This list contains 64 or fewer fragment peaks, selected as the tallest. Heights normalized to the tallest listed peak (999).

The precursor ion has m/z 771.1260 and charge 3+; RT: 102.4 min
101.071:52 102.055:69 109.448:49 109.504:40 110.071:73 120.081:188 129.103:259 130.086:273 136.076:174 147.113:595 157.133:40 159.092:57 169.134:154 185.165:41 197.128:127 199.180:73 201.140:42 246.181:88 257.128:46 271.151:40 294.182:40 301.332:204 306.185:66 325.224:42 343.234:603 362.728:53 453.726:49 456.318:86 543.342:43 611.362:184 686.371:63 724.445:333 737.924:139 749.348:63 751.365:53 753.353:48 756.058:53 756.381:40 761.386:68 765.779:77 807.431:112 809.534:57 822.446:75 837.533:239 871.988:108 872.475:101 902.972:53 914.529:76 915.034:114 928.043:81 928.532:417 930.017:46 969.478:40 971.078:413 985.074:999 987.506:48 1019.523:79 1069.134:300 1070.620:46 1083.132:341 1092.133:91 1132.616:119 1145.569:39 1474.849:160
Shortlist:
  NRVLQIIPYEFNRVIIPVK, confident
Molecular formula: C109H179N29O26 | Calculated monoisotopic mass: 2310.3576 Da | Mass error: -0.6 ppm | Explained intensity: 68%
Ion assignments: 147.113: y1; 246.181: y2; 343.234: y3; 456.318: y4; 543.342: y9 2+; 1474.849: y12; 737.924: y12 2+; 915.034: y15 2+; 271.151: b2; 611.362: b5; 306.185: b5 2+; 724.445: b6; 362.728: b6 2+; 837.533: b7; 822.446: b13 2+; 871.988: b14 2+; 928.532: b15 2+; 985.074: b16 2+; 1083.132: b18 2+; 129.103: y1-H2O; 130.086: y1-NH3; 325.224: y3-H2O; 809.534: a7; 169.134: PV-CO internal; 197.128: PV internal; 101.071: Imm-Q; 102.055: Imm-E; 120.081: Imm-F; 136.076: Imm-Y

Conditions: The sample was prepared from Mus musculus. Label-free total protein approach proteomics comparing young (1 month) and aged (22 month) mouse brains. Hippocampus, frontal cortex and cerebellum from five animals per age group were analysed to assess age-related changes in energy metabolism and neurotransmission proteins. The protease used was trypsin. Tandem mass spectra were obtained on Q Exactive HF by means of HCD fragmentation.